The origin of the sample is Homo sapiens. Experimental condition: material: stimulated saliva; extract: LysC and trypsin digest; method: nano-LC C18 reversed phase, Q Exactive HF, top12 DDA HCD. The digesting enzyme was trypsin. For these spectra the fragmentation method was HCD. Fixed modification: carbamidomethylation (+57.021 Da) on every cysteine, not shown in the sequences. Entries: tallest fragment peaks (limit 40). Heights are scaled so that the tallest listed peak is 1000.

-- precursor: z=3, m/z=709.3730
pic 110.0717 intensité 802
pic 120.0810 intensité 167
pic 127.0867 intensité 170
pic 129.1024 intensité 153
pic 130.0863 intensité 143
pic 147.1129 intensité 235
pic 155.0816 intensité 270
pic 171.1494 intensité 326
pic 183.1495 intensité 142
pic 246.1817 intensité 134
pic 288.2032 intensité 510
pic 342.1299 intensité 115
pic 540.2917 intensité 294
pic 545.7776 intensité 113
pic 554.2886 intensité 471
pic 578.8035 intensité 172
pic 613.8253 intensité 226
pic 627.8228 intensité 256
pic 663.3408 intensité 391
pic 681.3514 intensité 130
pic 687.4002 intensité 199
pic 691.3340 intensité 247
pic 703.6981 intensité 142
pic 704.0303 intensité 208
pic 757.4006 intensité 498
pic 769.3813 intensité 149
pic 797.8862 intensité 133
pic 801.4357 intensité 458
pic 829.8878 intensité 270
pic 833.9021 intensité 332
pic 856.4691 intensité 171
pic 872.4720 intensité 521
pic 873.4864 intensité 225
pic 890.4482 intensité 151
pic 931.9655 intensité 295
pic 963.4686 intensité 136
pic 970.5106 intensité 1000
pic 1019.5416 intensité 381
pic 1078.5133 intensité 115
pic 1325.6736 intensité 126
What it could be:
* WRVSLDVNHFAPDELTVK - very high
PTMs: none
Mass error: +0.7 ppm
Organism: Homo sapiens
Measured neutral mass: 2125.097 Da
Residues whose order the peaks leave open: W1-D6, P12-D13
Peak labels: Imm-H 110.0717 | Imm-F 120.0810 | y_1-H2O 129.1024 | y_1-NH3 130.0863 | y_1 147.1129 | y_2 246.1817 | internal PDE 342.1299 | b_9-NH3^2 545.7776 | b_9^2 554.2886 | y_10^2 578.8035 | b_10^2 627.8228 | b_11^2 663.3408 | parent-NH3^3 703.6981 | parent-NH3^3 13C 704.0303 | b_6 757.4006 | b_13^2 769.3813 | y_7 801.4357 | b_14^2 833.9021 | b_7 856.4691 | y_8 872.4720 | b_15^2 890.4482 | b_16-H2O^2 931.9655 | b_8 970.5106 | y_9 1019.5416 | b_11 1325.6736